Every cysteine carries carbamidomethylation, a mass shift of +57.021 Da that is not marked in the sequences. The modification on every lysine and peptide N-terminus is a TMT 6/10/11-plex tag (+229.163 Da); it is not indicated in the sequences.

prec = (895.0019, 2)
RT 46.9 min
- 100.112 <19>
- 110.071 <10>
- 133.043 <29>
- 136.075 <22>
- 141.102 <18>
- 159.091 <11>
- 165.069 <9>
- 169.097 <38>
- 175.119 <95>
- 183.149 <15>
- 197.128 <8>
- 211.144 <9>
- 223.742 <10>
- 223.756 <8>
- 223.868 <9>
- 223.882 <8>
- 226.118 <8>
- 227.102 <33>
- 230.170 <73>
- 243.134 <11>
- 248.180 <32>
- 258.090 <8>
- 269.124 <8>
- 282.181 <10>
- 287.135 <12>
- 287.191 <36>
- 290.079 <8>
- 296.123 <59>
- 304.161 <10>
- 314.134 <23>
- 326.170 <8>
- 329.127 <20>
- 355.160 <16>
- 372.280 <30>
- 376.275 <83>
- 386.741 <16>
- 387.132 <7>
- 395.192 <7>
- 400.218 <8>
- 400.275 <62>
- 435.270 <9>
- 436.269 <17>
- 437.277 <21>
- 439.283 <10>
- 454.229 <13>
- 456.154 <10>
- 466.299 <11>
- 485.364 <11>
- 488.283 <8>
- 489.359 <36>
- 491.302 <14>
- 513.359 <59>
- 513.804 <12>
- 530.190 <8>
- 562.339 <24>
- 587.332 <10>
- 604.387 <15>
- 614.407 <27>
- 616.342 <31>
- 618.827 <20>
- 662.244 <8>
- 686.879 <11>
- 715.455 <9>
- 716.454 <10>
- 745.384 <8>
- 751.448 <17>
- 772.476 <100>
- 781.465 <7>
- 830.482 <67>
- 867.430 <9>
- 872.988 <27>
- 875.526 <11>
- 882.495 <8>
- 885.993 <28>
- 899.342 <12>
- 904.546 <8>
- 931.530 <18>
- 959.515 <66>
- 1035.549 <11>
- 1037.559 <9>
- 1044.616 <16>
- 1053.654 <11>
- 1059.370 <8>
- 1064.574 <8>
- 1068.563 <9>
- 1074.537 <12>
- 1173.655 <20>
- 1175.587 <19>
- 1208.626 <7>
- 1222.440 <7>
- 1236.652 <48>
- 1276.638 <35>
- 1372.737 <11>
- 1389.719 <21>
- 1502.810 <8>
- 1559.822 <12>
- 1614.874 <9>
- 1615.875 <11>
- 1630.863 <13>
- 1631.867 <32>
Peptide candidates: {"GLLTTDTLEQAIER": "99%"}
Mods: only the fixed ones
Mass error: +3.4 ppm
Bond coverage: 12 of 13
From protein: 6,7-dimethyl-8-ribityllumazine synthase (ribH, A0ABX6NGA3)
Location: 117-130
Residues the ladder does not order: A11-I12
Peaks accounted for:
| m/z | ion |
|---|---|
| 175.119 | y1 +R |
| 304.161 | y2 +E |
| 488.283 | y4 +AI |
| 616.342 | y5 +Q |
| 745.384 | y6 +E |
| 959.515 | y8 +TL |
| 1074.537 | y9 +D |
| 1175.587 | y10 +T |
| 1276.638 | y11 +T |
| 1389.719 | y12 +L |
| 1502.810 | y13 +L |
| 287.191 | b1 +G |
| 400.275 | b2 +L |
| 513.359 | b3 +L |
| 614.407 | b4 +T |
| 715.455 | b5 +T |
| 830.482 | b6 +D |
| 931.530 | b7 +T |
| 1044.616 | b8 +L |
| 1173.655 | b9 +E |
| 1614.874 | b13 |
| 287.135 | y2-NH3 |
| 400.218 | y3-NH3 |
| 372.280 | a2 |
| 485.364 | a3 |
| 885.993 | precursor-H2O++ |
| 230.170 | intact tag |
| 1615.875 | b13 isotope |

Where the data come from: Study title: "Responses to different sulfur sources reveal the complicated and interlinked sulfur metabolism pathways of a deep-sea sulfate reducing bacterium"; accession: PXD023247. The sample was sourced from Oceanidesulfovibrio marinus. The protein sample was treated with trypsin for digestion. Acquired on Q Exactive Plus with HCD.